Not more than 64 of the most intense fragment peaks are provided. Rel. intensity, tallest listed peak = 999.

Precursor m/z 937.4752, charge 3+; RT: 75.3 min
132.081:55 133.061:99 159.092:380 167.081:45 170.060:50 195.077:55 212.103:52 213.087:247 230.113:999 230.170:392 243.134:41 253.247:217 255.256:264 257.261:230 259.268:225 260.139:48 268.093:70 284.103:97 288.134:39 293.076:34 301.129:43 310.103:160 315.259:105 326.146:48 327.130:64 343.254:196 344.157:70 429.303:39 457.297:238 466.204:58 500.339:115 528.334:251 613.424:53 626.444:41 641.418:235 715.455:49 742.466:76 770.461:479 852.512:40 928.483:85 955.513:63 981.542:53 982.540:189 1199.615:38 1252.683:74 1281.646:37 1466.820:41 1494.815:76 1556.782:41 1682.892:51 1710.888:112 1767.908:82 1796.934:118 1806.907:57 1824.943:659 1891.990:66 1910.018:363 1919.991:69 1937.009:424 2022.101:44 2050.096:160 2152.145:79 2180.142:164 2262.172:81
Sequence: [TMT6plex]-LNALEPDNRIESEGGLIETWNPN
Assignment confidence: 99%
PTMs: a TMT 6/10/11-plex tag on the N-terminus
Elemental formula: C119[13C]4H193N32[15N]O42
Monoisotopic mass: 2809.4085 Da
Mass error: -1.7 ppm
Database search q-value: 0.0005
Taxon: Pisum sativum
Precursor neutral mass: 2809.404 Da
Order taken from the database: P6-D7, N8-R9, I10-E11, S12-E13, L16-E18, T19-W20
Assignments: 230.11 [y2], 1824.94 [b15], 770.46 [b5], 230.17 [cleaved tag], 159.09 [immonium W], 528.33 [b3], 213.09 [y2-NH3], 457.30 [b2], 641.42 [b4], 343.25 [b1], 982.54 [b7], 2180.14 [b18], 1796.93 [a15], 500.34 [a3], 1710.89 [b13], 315.26 [a1], 133.06 [y1], 1767.91 [b14], 2152.15 [a18], 742.47 [a5], 1494.82 [b11], 1252.68 [b9], 344.16 [y3], 1919.99 [b16-H2O], 327.13 [y3-NH3], 1806.91 [b15-H2O], 613.42 [a4], 212.10 [y2-H2O], 1682.89 [a13], 326.15 [y3-H2O], 260.14 [internal TW-CO], 301.13 [internal WN], 1466.82 [a11], 243.13 [internal LE], 288.13 [internal TW], 429.30 [a2]

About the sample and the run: Species of origin: Lathyrus oleraceus subsp. oleraceus. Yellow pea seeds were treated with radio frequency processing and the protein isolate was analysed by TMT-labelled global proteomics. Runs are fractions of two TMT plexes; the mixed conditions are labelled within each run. The sample: material: seed protein isolate. Proteolysis: trypsin. Measured on Q Exactive.